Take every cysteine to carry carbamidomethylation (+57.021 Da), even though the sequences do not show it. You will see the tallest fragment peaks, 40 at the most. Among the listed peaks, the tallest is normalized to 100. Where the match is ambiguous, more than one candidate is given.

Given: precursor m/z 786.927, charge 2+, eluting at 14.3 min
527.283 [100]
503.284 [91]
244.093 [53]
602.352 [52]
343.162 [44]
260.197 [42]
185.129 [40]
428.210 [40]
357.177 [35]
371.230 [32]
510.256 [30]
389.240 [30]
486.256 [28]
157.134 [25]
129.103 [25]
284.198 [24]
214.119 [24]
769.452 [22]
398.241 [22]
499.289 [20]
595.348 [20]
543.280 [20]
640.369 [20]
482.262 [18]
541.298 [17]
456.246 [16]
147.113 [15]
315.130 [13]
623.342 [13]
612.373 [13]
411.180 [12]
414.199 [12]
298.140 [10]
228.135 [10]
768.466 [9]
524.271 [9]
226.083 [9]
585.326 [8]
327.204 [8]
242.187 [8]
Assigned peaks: no assignments
Putative IDs: not identified

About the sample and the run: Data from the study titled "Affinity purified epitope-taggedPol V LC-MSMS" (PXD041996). The biological source of the sample is Arabidopsis thaliana. Recorded for this sample: strain: T87 cell line; material: cultured cells; genotype: stably expressing 3xFLAG-10xHis-NRPE1 and GFP; extract: anti-FLAG affinity purified Pol V complex; medium: JPL3 medium. Protease: trypsin. Instrument: Q Exactive; fragmentation: HCD.